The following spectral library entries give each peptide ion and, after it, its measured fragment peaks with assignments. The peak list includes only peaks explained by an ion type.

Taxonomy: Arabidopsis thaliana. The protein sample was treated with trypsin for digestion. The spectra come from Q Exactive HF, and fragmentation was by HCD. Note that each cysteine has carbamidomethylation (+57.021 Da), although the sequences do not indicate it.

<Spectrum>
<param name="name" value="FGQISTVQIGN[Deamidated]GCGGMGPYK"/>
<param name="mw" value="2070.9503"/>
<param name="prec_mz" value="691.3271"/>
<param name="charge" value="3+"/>
<masses>143.1182 147.1129 171.0767 171.1129 173.0558 173.1286 186.0873 189.0872 201.1233 205.0972 214.1550 228.1345 242.1499 299.1714 310.1764 311.1723 329.1824 333.1561 407.2295 416.2144 418.2464 446.2402 464.2507 515.2630 521.2092 533.2740 549.7202 595.2917 616.3146 634.3195 652.3111 709.3339 715.3788 733.3887 843.4352 861.4468 869.3629 926.3857 1041.4124 1098.4344 1211.5192 1322.5460</masses>
<heights>4 12 5 3 5 5 7 13 5 8 13 13 7 6 4 4 5 44 16 7 9 15 38 4 4 5 8 9 10 11 15 48 13 8 8 12 20 39 38 100 29 5</heights>
<assignment>"int IG-CO" "y1" "int ST-H2O" "int IG" "int GN[Deamidated]" "int IS-CO" "int GQ" "int ST" "int IS" "b2" "int QI-CO" "int VQ" "int QI" "int GQI" "y2" "int QIS-H2O" "int QIS" "b3" "y3" "int STVQ" "a4" "b4" "y4" "b5-H2O" "y10(2+)" "b5" "y11(2+)" "y5" "b6-H2O" "b6" "y6" "y7" "b7-H2O" "b7" "b8-H2O" "b8" "y8" "y9" "y10" "y11" "y12" "y13-NH3"</assignment>
</Spectrum>
Confidence: near certain

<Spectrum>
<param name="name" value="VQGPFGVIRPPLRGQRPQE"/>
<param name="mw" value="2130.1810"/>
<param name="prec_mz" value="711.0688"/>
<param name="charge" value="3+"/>
<masses>155.0804 186.0866 200.1382 211.1077 226.1189 228.1341 268.1281 285.1556 373.1732 529.2660 580.8175 589.3250 616.3508 635.3592 658.8622 678.0455 705.0645 705.3951 709.4234 714.3506 715.4092 723.9194 728.9337 729.4260 764.9393 773.4545 793.4500 801.9651 866.9873 875.5002 880.0083 915.5106 924.0236 943.5209 944.0217 952.5345 954.5529 1008.0553 1016.5667 1160.6158 1177.6506</masses>
<heights>5 4 4 16 1 32 1 13 6 1 4 15 25 55 5 48 7 19 3 7 12 4 1 1 8 4 26 13 13 6 9 19 20 4 79 100 6 11 7 4 1</heights>
<assignment>"int GP" "int QG" "a2" "b2-NH3" "int PQ" "b2" "b3-NH3" "b3" "y3" "y4" "y10-NH3(2+)" "y10(2+)" "y16(3+)" "y17(3+)" "y11-NH3(2+)" "y18(3+)" "prec-H2O(3+)" "prec-NH3(3+)" "b13(2+)" "y6" "y12-NH3(2+)" "y12(2+)" "b14-H2O(2+)" "b14-NH3(2+)" "y13-NH3(2+)" "y13(2+)" "b15-NH3(2+)" "b15(2+)" "y15-NH3(2+)" "y15(2+)" "b16(2+)" "y16-NH3(2+)" "y16(2+)" "y17-H2O(2+)" "y17-NH3(2+)" "y17(2+)" "b9" "y18-NH3(2+)" "y18(2+)" "y10-NH3" "y10"</assignment>
</Spectrum>
Confidence: near certain